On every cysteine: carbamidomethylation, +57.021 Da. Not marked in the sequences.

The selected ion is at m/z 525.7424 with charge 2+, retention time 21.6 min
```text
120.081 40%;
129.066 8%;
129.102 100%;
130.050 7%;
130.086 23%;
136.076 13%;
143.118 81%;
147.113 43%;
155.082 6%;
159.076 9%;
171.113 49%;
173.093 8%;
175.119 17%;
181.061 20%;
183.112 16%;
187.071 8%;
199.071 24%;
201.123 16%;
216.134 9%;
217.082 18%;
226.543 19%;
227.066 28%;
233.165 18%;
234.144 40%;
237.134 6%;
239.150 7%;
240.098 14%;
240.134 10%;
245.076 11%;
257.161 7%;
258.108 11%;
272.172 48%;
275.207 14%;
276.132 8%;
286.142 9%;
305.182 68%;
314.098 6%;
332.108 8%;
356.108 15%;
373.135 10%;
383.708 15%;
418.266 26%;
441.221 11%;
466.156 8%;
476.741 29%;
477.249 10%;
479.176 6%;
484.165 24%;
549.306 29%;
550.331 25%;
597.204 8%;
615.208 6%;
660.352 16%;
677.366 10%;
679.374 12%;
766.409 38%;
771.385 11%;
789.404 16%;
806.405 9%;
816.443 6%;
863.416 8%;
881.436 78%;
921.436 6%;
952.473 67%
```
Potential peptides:
  EDEQMIASK (confidence 0.99)
Modified residues: none; Molecular formula: C42H71N11O18S; Calculated mass: 1049.4699 Da; Mass error: +0.3 ppm; Protein: Probable butyrate kinase (buk, H9UAE4); Protein's organism: Fervidobacterium pennivorans; Observed mass: 1049.470 Da
Interpreted peaks: {"129.102": "y1-H2O", "130.086": "y1-NH3", "147.113": "y1", "201.123": "y4-NH3²⁺", "216.134": "y2-H2O", "217.082": "a2", "227.066": "b2-H2O", "234.144": "y2", "245.076": "b2", "305.182": "y3", "356.108": "b3-H2O", "373.135": "int. DEQ", "418.266": "y4", "484.165": "b4-H2O", "549.306": "y5", "615.208": "b5-H2O", "677.366": "y6", "806.405": "y7", "921.436": "y8"}

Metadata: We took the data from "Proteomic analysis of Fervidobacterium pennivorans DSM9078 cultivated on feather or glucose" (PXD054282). Species: Fervidobacterium pennivorans DSM 9078. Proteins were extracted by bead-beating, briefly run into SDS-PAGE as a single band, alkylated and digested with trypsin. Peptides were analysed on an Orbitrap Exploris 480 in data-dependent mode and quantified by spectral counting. Sample details: strain: DSM 9078; genome: CP003260. Protein cleavage by trypsin. Instrument for these spectra: Orbitrap Exploris 480.